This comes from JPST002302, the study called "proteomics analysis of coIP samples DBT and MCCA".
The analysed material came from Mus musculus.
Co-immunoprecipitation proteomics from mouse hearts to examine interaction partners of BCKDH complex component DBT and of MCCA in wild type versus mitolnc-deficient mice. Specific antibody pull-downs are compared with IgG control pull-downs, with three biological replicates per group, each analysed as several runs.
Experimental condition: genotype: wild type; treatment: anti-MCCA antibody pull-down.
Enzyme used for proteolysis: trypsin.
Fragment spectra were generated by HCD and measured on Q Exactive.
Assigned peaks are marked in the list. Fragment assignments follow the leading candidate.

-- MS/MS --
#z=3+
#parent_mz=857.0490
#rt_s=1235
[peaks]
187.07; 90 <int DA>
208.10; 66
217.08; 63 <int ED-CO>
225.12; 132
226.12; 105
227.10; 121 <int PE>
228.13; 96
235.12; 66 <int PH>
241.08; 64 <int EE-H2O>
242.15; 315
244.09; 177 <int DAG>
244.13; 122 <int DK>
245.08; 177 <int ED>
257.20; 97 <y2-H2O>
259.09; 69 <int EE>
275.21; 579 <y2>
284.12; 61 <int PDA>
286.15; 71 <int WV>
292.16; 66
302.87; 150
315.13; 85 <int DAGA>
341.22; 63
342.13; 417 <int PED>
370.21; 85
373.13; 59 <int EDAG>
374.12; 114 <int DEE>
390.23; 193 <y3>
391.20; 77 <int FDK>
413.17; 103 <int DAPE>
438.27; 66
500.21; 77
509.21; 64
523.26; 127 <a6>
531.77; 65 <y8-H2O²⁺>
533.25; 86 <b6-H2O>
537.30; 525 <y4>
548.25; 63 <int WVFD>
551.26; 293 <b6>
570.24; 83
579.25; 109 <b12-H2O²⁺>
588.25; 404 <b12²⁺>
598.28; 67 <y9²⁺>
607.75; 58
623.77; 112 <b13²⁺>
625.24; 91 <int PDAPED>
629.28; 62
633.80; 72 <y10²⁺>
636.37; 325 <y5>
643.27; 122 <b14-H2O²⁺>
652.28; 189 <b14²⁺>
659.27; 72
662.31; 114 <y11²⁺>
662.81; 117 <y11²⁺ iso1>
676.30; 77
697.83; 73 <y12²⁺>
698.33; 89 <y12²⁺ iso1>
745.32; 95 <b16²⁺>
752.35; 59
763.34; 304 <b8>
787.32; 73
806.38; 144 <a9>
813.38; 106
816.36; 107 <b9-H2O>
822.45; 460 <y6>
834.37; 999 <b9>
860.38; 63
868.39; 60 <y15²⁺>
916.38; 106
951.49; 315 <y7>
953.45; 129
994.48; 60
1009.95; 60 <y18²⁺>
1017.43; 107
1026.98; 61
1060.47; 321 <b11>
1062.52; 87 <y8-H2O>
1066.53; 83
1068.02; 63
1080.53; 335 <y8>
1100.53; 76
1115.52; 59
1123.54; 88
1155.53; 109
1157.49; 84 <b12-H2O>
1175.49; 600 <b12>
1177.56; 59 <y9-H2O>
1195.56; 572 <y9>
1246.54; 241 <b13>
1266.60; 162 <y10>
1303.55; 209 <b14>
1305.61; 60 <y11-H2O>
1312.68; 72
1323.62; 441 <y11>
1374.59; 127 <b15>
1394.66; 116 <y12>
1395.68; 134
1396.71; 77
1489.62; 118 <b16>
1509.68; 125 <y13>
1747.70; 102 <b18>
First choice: ASTGPHPDAPEDAGADEEWVFDKK
Probability correct: 0.99
Other candidates: none close
Formula: C112H161N29O41 | Monoisotopic mass: 2568.1405 Da | Precursor error: -6.0 ppm | Bond coverage: 15 of 23 | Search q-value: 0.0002 | Source protein: Myosin-binding protein C, cardiac-type (Mybpc3, Q3UIK0) | Location: 697-720 | Protein's organism: Mus musculus | Observed mass: 2568.125 Da